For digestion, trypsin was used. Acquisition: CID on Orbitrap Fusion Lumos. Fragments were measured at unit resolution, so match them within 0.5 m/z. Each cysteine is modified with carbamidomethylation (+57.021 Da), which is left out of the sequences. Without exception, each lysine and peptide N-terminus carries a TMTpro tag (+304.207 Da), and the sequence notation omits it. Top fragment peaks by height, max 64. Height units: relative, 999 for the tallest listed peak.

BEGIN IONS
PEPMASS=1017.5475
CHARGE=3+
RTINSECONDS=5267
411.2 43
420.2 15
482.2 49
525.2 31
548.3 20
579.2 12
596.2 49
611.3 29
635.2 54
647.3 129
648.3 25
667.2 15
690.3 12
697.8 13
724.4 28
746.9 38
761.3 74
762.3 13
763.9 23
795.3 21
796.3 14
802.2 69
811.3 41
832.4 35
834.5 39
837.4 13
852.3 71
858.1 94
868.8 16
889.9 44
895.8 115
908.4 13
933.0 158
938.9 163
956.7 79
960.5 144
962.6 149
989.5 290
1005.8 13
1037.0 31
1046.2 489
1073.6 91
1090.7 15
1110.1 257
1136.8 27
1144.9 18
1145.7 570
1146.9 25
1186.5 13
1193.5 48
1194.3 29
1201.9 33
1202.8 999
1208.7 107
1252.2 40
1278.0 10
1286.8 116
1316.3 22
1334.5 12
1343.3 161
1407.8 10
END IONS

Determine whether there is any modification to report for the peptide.
Modifications to report: none.

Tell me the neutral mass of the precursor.
3049.621 Da, calculated as (m/z − 1.00728) × 3.

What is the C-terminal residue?
Phenylalanine, written F.

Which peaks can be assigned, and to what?
b1 420.2, b2 548.3, b6^2+ 611.3, b3 635.2, y6 647.3, y6 M+1 648.3, b9^2+ 746.9, y7 761.3, y7 M+1 762.3, b10^2+ 811.3, y8 832.4, b12^2+ 933.0, y9 960.5, b13^2+ 989.5, b14-18^2+ 1037.0, b14^2+ 1046.2, y10 1073.6, b15^2+ 1110.1, b16^2+ 1145.7, b17^2+ 1202.8, y20^2+ 1208.7, y21^2+ 1252.2, b19^2+ 1286.8, y22^2+ 1316.3, b20^2+ 1343.3

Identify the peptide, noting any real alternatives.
{"DQSPGKGTLEDQIIQANPALEAF": 0.99}

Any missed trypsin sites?
After K6; 1 in total.

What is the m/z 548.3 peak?
That peak, m/z 548.3, is b2: the first 2 residues (DQ), charge 1+.

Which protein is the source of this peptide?
Myosin-7 (MYH7, P12883), residues 208 to 230.